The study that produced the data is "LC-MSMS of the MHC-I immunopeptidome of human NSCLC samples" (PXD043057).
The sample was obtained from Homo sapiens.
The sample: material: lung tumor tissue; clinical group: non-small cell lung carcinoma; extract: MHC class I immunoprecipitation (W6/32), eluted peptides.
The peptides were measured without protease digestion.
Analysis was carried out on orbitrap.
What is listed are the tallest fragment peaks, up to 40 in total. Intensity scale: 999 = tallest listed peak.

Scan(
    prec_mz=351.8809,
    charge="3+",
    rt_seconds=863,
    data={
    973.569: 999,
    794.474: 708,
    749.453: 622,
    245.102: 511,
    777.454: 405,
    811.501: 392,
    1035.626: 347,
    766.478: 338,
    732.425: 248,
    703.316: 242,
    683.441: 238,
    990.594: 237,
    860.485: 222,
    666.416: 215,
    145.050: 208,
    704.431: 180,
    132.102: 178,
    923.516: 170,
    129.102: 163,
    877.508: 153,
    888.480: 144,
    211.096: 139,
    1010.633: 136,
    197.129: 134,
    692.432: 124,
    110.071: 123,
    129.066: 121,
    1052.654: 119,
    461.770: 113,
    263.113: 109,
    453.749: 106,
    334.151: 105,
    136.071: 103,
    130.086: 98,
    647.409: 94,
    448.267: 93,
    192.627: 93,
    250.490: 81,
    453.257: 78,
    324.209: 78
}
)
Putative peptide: ARRPKGQQL
Certainty: near certain, 98%
Mods: none | Elemental formula: C44H80N18O12 | Calculated monoisotopic mass: 1052.6203 Da | Explained intensity: 24% | Protein's organism: Homo sapiens | Observed mass: 1052.621 Da | Order not fixed by the main ion series: A1-R3, P4-G6
Peak assignments: 132.102 y1 | 192.627 b3++ | 666.416 b6 | 794.474 b7 | 461.770 b8++ | 777.454 b7-NH3 | 453.257 b8-NH3++ | 766.478 a7